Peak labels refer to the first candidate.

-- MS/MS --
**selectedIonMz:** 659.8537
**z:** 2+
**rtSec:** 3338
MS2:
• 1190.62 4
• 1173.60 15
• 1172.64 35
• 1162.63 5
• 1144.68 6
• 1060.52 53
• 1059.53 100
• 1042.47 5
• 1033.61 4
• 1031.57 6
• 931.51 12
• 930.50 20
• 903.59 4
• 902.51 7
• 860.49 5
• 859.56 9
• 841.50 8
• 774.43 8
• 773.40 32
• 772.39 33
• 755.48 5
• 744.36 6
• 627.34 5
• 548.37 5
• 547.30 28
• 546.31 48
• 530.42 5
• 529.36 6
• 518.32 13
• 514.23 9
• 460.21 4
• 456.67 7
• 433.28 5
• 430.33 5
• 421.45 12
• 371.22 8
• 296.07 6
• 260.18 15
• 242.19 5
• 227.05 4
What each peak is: 260.18: y2 | 460.21: y4 | 547.30: y5 | 773.40: y7 | 1033.61: y9 | 1162.63: y10 | 433.28: b3 | 546.31: b4 | 772.39: b6 | 859.56: b7 | 430.33: b7++ | 930.50: b8 | 1059.53: b9 | 1172.64: b10 | 242.19: y2-H2O | 371.22: y3-H2O | 841.50: b7-H2O | 421.45: b7-H2O++ | 1042.47: b9-NH3 | 518.32: a4 | 744.36: a6 | 902.51: a8 | 1031.57: a9 | 548.37: y5 M+1 | 774.43: y7 M+1 | 860.49: b7 M+1 | 931.51: b8 M+1 | 1060.52: b9 M+1 | 1173.60: b10 M+1
Match: REFLPESAELK
Conf.: 99%
Modified residues: none | Chemical formula: C59H95N15O19 | Monoisotopic mass: 1317.6929 Da | Precursor error: -0.0 ppm | Backbone bonds with an ion: 9 of 10 | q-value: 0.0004 | Protein: Trigger factor (tig, Q601G9) | Position in protein: 4-14 | Organism: Mesomycoplasma hyopneumoniae | Neutral mass: 1317.693 Da | Stretches of unproven order: P5-E6

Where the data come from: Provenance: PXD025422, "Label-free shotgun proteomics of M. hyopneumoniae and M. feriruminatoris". The study covers Mesomycoplasma hyopneumoniae 232 and Mycoplasma feriruminatoris. Experimental condition: strain: 232; material: cells; medium: Hayflick medium without glucose with 0.5% sodium pyruvate; time: 48 h growth. The peptides result from digestion with trypsin. Spectra were acquired by CID fragmentation; the instrument was LTQ Orbitrap Velos. Expect fragment mass errors of up to 0.5 m/z.